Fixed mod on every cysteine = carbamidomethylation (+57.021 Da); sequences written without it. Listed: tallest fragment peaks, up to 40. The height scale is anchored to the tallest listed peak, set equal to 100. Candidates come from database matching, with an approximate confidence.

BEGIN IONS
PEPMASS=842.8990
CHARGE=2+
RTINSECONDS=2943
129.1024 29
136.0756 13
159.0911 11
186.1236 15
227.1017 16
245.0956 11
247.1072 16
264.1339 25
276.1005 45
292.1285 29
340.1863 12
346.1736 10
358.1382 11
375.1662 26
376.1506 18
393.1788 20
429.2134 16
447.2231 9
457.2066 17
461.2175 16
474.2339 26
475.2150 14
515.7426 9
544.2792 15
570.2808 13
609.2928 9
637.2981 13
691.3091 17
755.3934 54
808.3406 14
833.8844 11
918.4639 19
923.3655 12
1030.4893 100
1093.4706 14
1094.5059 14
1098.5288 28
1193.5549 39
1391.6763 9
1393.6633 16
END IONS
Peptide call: QYTVYPEITEGKPC (99%)
PTMs: only the fixed ones | Precursor error: +1.2 ppm | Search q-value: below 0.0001 | Taxon: Sordaria macrospora | Observed mass: 1683.783 Da | Peptide ends: one end was not made by the enzyme
Annotation: y2 276.1005, y4 461.2175, y6 691.3091, y9 1030.4893, y9²⁺ 515.7426, y10 1193.5549, y12 1393.6633, b2 292.1285, b3 393.1788, b3-H2O 375.1662, b3-NH3 376.1506, b4-H2O 474.2339, b4-NH3 475.2150, b5-H2O 637.2981, b12-H2O 1391.6763, a2 264.1339, precursor-H2O²⁺ 833.8844, GK internal 186.1236, PE internal 227.1017, PEI internal 340.1863, PEITE internal 570.2808, immonium Y 136.0756

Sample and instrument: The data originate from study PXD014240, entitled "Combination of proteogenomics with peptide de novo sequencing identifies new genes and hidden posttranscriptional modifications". Species: Sordaria macrospora. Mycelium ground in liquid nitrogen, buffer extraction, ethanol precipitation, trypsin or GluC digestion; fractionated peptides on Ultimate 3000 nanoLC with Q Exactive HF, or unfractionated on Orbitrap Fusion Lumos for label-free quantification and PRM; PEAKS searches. Sample details: strain: R19027 (wild type); genotype: wild type; genome: PRJNA391581; material: mycelium; time: 7 days; medium: BMM liquid medium; method: trypsin digestion, pH 8. Proteins were proteolysed with trypsin.